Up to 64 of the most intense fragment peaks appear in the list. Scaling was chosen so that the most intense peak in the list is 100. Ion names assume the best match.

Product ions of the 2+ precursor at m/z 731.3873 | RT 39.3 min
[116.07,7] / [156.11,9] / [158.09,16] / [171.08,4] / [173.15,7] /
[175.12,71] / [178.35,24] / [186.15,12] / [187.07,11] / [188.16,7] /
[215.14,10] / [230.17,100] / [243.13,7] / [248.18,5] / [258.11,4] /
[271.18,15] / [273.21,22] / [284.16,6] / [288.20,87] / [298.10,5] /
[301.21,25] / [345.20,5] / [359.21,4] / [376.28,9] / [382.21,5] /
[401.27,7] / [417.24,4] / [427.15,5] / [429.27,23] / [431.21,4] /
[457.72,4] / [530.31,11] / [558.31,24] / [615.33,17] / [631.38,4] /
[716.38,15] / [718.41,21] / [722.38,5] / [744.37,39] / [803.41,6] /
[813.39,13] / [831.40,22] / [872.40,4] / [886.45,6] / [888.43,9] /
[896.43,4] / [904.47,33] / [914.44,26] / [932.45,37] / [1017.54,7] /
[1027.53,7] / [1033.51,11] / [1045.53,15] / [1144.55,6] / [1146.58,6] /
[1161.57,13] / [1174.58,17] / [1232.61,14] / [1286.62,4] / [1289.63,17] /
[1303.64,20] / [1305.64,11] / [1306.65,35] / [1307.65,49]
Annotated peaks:
* 158.09 = y1-NH3
* 175.12 = y1
* 187.07 = EG internal
* 215.14 = TL internal
* 230.17 = cleaved tag
* 243.13 = LE internal
* 258.11 = QE internal
* 271.18 = y2-NH3
* 273.21 = a1
* 288.20 = y2
* 301.21 = b1
* 401.27 = a2
* 417.24 = y3
* 429.27 = b2
* 431.21 = ESTL internal
* 530.31 = a3
* 558.31 = b3
* 615.33 = b4
* 631.38 = y5
* 716.38 = a5
* 718.41 = y6
* 722.38 = parent-H2O^2+
* 744.37 = b5
* 803.41 = a6
* 813.39 = b6-H2O
* 831.40 = b6
* 904.47 = y8
* 914.44 = b7-H2O
* 932.45 = b7
* 1017.54 = a8
* 1027.53 = b8-H2O
* 1033.51 = y9
* 1045.53 = b8
* 1144.55 = y10-NH3
* 1146.58 = a9
* 1161.57 = y10
* 1174.58 = b9
Sequences that fit:
1. [TMT6plex]-AQEGESTLEIR: confident, 99%
Modifications: a TMT 6/10/11-plex tag on the N-terminus; Calculated mass: 1460.7674 Da; Precursor mass error: -5.0 ppm; Matched intensity: 72%; Cleavages seen: 10 of 10; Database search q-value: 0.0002; Order taken from the database: none

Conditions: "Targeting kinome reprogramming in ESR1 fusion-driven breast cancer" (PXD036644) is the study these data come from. Species in the dataset: Homo sapiens and Mus musculus. Sample conditions: material: patient-derived xenograft tumor; clinical group: ER-positive breast cancer; fraction: 05. The digesting enzyme was trypsin. The spectra come from LTQ Orbitrap, and fragmentation was by HCD.